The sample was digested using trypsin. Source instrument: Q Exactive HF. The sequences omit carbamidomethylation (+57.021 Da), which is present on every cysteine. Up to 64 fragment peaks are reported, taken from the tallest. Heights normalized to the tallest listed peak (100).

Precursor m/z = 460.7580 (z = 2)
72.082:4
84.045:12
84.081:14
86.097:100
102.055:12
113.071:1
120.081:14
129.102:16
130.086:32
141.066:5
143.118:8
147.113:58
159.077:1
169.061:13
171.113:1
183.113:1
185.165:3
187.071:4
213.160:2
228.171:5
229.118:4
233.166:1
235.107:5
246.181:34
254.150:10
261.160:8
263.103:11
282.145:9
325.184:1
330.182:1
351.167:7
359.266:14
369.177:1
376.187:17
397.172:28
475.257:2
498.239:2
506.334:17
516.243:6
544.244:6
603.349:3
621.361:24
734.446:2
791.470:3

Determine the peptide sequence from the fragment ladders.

Precursor: m/z 460.7580; charge: 2+; neutral mass: 919.501 Da.

Reading the y ions from the C-terminus, with water plus a proton (19.018) as the start:
y1 147.113: +128.095 = K
y2 246.181: +99.068 = V
y3 359.266: +113.085 = L/I
y4 506.334: +147.068 = F
y5 621.361: +115.027 = D
y6 734.446: +113.085 = L/I
y7 791.470: +57.024 = G
MH+ exceeds the last y ion by 129.04, corresponding to E

Matched to EGLDFLVK, 919.501 Da calc. The ladders do not distinguish L from I.

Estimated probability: 0.99
Annotated peaks: 72.08 [immonium V], 84.05 [immonium E-H2O], 84.08 [immonium K-NH3], 86.10 [immonium L/I], 102.06 [a1], 120.08 [immonium F], 129.10 [y1-H2O], 130.09 [y1-NH3], 143.12 [internal GL-CO], 147.11 [y1], 159.08 [a2], 169.06 [b2-H2O], 171.11 [internal GL], 185.17 [internal LV-CO], 187.07 [b2], 213.16 [internal LV], 228.17 [y2-H2O], 229.12 [internal LD], 233.17 [internal FL-CO], 235.11 [internal DF-CO], 246.18 [y2], 261.16 [internal FL], 263.10 [internal DF], 282.15 [b3-H2O], 359.27 [y3], 376.19 [internal LDF], 397.17 [b4-H2O], 475.26 [internal DFLV], 506.33 [y4], 544.24 [b5-H2O], 603.35 [y5-H2O], 621.36 [y5], 734.45 [y6], 791.47 [y7]